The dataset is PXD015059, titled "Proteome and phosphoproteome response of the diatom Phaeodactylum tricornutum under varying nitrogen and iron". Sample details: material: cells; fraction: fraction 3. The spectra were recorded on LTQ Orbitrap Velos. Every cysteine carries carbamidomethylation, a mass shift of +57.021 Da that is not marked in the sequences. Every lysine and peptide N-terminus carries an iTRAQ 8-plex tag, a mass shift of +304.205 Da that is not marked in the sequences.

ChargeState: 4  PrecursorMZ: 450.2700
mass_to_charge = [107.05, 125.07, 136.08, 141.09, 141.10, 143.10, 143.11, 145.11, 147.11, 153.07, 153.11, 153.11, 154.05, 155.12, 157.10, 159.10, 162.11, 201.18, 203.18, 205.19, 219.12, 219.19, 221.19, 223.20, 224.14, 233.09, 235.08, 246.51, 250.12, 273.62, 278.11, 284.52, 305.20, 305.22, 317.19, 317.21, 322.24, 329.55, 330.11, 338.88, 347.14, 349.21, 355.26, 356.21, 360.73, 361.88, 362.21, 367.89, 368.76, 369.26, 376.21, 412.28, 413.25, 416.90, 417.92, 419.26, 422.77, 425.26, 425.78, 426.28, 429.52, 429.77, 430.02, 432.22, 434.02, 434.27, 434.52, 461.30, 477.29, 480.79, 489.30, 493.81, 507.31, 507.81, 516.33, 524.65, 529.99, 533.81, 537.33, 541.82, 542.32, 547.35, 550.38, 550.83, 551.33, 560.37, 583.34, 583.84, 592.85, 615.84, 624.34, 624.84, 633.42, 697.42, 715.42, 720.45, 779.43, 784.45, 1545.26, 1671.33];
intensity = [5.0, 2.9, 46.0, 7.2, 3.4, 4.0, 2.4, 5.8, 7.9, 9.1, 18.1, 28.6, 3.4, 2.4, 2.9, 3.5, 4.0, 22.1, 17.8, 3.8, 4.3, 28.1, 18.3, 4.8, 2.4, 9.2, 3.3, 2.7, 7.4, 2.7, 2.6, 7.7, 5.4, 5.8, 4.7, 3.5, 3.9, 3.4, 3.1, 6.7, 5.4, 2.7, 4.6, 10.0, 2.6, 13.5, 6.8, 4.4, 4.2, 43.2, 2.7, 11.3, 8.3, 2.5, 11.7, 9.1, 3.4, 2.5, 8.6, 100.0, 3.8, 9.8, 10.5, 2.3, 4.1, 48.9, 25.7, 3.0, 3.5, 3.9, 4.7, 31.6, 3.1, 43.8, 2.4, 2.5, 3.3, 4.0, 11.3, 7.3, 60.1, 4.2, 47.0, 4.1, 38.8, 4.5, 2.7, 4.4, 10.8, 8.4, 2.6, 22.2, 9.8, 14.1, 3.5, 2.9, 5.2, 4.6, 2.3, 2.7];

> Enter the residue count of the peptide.
7 residues in total.

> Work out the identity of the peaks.
136.08 imm(Y) | 235.08 internal SM(+15.99) | 250.12 internal NY-CO | 278.11 internal NY | 305.22 tag ion | 317.21 y3-CH4SO++ | 349.21 y3++ | 369.26 b1++ | 426.28 b2++ | 434.27 precursor-CH4SO++++ | 434.52 precursor-CH4SO++++ M+1 | 507.81 b3++ | 542.32 b4-H2O++ | 550.38 y2+ | 551.33 b4++ | 615.84 b5-H2O++ | 624.84 b5++ | 633.42 y3-CH4SO+ | 697.42 y3+ | 720.45 y4-CH4SO+ | 784.45 y4+

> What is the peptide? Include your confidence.
KNYSM(+15.99)VK, probability 98%

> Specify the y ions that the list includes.
y2, y3 and y4.

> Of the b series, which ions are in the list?
b1, b2, b3, b4 and b5.